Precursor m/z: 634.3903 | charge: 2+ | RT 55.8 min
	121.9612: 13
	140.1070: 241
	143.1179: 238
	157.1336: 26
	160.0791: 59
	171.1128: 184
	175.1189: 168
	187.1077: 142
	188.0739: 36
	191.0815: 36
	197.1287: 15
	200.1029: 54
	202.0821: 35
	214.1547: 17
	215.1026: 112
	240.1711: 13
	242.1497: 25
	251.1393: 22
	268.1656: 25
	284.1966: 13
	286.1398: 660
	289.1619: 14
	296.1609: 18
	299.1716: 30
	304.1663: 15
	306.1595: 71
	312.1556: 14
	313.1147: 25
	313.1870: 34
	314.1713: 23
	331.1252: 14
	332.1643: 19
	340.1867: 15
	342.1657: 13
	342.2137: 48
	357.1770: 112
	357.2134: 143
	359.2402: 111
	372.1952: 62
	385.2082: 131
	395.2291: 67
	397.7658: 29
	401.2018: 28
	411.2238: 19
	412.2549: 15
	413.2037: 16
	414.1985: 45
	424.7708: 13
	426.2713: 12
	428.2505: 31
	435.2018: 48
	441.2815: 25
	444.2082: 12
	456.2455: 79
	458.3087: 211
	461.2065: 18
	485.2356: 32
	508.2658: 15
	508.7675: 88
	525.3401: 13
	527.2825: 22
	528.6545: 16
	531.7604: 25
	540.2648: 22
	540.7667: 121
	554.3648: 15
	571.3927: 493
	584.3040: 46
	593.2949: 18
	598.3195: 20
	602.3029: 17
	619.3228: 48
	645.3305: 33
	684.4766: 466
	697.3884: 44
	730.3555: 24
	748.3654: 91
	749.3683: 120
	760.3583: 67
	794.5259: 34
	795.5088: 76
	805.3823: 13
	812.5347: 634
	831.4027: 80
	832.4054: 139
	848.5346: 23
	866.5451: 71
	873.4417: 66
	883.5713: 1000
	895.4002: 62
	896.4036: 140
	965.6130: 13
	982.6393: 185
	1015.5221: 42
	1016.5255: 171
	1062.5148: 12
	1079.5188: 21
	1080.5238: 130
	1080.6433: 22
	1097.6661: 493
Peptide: AVDVAQIIVK[Propionyl]R
Confidence: probable, 90%
Molecular formula: C57H102N16O16
Theoretical neutral mass: 1266.7660 Da
Mass error: +0.1 ppm
Intensity explained: 68%
Cleavages seen: 9 of 10
Observed mass: 1266.766 Da
Assignments: a2 = 143.1179, b2 = 171.1128, y1 = 175.1189, VD-CO internal = 187.1077, AQ internal = 200.1029, QI-CO internal = 214.1547, VD internal = 215.1026, QI internal = 242.1497, VK[Propionyl] internal = 284.1966, b3 = 286.1398, VAQ internal = 299.1716, AQI internal = 313.1870, VDV internal = 314.1713, y2-NH3 = 342.2137, a4 = 357.2134, y2 = 359.2402, b4 = 385.2082, VAQI internal = 412.2549, DVAQ internal = 414.1985, AQII internal = 426.2713, a5 = 428.2505, y3-NH3 = 441.2815, b5 = 456.2455, y3 = 458.3087, y4-NH3 = 554.3648, y4 = 571.3927, b6 = 584.3040, y5 = 684.4766, b7 = 697.3884, y6-NH3 = 795.5088, y6 = 812.5347, y7-NH3 = 866.5451, y7 = 883.5713, y8-NH3 = 965.6130, y8 = 982.6393, y9-NH3 = 1080.6433, y9 = 1097.6661

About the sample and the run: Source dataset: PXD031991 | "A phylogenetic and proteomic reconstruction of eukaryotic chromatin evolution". Comparative proteomics of histones and chromatin proteins across eukaryotes and archaea, to map histone post-translational modifications and reconstruct chromatin evolution. Histones were acid-extracted from diverse species and analysed by LC-MS/MS; this deposit holds a single run from Acanthamoeba castellanii. Sample conditions: organism: Acanthamoeba castellanii; extract: acid-extracted histones. Enzyme: trypsin. MS2 spectra: HCD, acquired on Orbitrap Fusion Lumos.